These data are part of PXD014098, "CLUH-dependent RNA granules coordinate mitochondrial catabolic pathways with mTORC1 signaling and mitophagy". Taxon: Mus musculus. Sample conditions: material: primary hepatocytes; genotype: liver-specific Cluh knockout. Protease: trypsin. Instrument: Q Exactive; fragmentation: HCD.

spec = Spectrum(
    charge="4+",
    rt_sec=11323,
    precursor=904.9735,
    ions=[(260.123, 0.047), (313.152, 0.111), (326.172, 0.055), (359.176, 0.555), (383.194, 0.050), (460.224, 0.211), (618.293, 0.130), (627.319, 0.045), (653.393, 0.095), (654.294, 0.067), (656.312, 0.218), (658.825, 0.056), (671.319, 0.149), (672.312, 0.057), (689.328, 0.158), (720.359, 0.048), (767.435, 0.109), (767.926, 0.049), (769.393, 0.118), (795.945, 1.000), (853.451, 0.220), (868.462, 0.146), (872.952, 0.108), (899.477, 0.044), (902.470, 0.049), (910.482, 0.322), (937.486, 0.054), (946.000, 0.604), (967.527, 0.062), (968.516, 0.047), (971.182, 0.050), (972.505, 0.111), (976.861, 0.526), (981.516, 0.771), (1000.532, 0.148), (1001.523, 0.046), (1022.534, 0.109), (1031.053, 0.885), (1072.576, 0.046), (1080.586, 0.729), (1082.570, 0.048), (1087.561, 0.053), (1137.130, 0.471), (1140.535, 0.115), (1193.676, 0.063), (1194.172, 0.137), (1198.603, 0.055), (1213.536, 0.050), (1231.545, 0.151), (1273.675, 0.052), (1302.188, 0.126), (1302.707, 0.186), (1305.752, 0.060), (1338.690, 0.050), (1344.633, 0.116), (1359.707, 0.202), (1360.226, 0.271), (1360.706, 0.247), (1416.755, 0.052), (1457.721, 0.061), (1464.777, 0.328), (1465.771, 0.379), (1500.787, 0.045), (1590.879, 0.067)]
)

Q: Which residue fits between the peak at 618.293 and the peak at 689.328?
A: Spacing 71.035 -> alanine (A), residue mass 71.037.

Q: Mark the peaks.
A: 795.95 (y14^2), 1031.05 (y19^2), 981.52 (y18^2), 1080.59 (y20^2), 946.00 (y17^2), 359.18 (b3), 976.86 (y27^3), 1137.13 (y21^2), 1464.78 (y27^2), 910.48 (y16^2), 853.45 (y15^2), 656.31 (PLDGC(cam)I internal), 460.22 (b4), 1359.71 (y25^2), 689.33 (b7), 1231.55 (b12), 671.32 (b7-H2O), 1000.53 (y28^3), 868.46 (y24^3), 1194.17 (y22^2 13C), 618.29 (b6), 1302.19 (y24^2), 1344.63 (b13), 972.51 (y18-H2O^2), 1022.53 (y19-NH3^2), 767.44 (y13^2), 653.39 (y11^2), 1590.88 (y14), 1193.68 (y22^2), 1457.72 (b14), 1305.75 (y11), 672.31 (b7-NH3), 326.17 (PLD internal), 937.49 (y17-NH3^2), 1273.68 (y23^2), 1213.54 (b12-H2O), 383.19 (PLDG internal), 260.12 (TGT internal), 899.48 (b9)

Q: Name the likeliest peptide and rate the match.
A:
* NMITGTAPLDGC(cam)ILVVAANDGPMPQTREHLLLAK | 99%

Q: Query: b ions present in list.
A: b3, b4, b6, b7, b9, b12, b13 and b14.